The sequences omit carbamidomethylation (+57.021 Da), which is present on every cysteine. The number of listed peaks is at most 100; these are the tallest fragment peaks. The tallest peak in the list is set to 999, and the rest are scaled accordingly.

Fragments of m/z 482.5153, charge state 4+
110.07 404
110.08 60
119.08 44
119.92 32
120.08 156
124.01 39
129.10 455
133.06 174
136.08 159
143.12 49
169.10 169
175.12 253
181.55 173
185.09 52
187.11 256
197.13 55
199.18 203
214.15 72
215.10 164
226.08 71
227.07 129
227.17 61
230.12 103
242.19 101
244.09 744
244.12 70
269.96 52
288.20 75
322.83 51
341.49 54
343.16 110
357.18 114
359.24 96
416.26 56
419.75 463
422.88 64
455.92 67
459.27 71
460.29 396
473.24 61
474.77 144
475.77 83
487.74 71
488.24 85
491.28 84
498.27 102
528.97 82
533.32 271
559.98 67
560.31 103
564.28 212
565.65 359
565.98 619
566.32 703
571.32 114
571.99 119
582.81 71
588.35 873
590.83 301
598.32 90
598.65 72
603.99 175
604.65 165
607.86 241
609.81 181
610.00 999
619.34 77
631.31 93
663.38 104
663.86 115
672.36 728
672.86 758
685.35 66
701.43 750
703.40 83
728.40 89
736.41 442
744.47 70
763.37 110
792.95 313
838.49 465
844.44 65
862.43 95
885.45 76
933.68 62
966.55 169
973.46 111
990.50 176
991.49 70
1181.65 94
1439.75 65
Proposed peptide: VDQLKYDVQHLQTALR
Certainty: 99%
Mass error: -0.1 ppm
Explained intensity: 57%
Bond coverage: 15 of 15
Organism: Homo sapiens
Precursor neutral mass: 1926.032 Da
Order taken from the database: none
Peaks accounted for:
- 610.00: y15^3+
- 588.35: y5
- 672.86: y11^2+ iso1
- 701.43: y6
- 244.09: internal DQ
- 672.36: y11^2+
- 838.49: y7
- 419.75: y7^2+
- 736.41: y12^2+
- 110.07: imm. H
- 460.29: y4
- 792.95: y13^2+
- 590.83: y10^2+
- 533.32: y9^2+
- 187.11: a2
- 175.12: y1
- 966.55: y8
- 215.10: b2
- 136.08: imm. Y
- 474.77: y8-18^2+
- 357.18: internal DQL
- 571.32: y5-17
- 343.16: b3
- 230.12: internal QT
- 242.19: internal LK
- 359.24: y3
- 862.43: b7
- 491.28: y12^3+
- 528.97: y13^3+
- 288.20: y2

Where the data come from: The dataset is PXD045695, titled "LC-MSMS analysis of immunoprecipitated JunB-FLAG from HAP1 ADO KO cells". Sample from Homo sapiens. Experimental condition: strain: HAP1; material: cells; genotype: ADO knockout, transfected with JUNB-FLAG plasmid; health: chronic myelogenous leukemia derived cell line; treatment: non-targeting control siRNA; dose: 25 nM siRNA; medium: IMDM; extract: JUNB-FLAG immunoprecipitation (Flag-Trap), Arg-C digest. Instrument used: Orbitrap Eclipse. Fragmentation used: HCD.